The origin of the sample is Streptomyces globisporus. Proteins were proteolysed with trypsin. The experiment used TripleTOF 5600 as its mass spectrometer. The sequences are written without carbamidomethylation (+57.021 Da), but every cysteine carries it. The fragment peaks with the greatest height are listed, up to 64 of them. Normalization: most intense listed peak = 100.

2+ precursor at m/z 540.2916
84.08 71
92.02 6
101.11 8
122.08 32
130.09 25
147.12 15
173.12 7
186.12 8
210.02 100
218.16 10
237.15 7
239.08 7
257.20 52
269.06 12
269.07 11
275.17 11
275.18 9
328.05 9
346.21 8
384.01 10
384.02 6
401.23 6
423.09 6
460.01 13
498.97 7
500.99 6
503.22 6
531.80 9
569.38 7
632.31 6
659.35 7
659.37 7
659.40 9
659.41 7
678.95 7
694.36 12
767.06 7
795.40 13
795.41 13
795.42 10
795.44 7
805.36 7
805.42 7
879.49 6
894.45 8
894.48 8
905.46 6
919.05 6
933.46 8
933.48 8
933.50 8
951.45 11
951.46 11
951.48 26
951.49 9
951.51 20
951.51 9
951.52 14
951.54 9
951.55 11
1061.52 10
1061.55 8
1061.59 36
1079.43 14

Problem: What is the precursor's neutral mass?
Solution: Neutral mass: 1078.569 Da; formula: (m/z − 1.00728) × 2.

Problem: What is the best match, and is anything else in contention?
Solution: KGVTYNAAGAK, 99%

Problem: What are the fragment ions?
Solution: 275.17 is y_3; 346.21 is y_4; 694.36 is y_7; 795.40 is y_8; 894.48 is y_9; 951.49 is y_10; 186.12 is b_2; 805.42 is b_8; 933.48 is b_10; 101.11 is a_1; 257.20 is a_3; 84.08 is immonium K-NH3

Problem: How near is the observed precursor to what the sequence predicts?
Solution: From the calculated m/z, 540.2958, an error of -7.8 ppm follows.

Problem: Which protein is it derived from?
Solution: Serine protease (Putative secreted protein) (SGL43_01589, A0ABM9GSZ0), residues 363 to 373 (not unique: other genes encoding it, 1).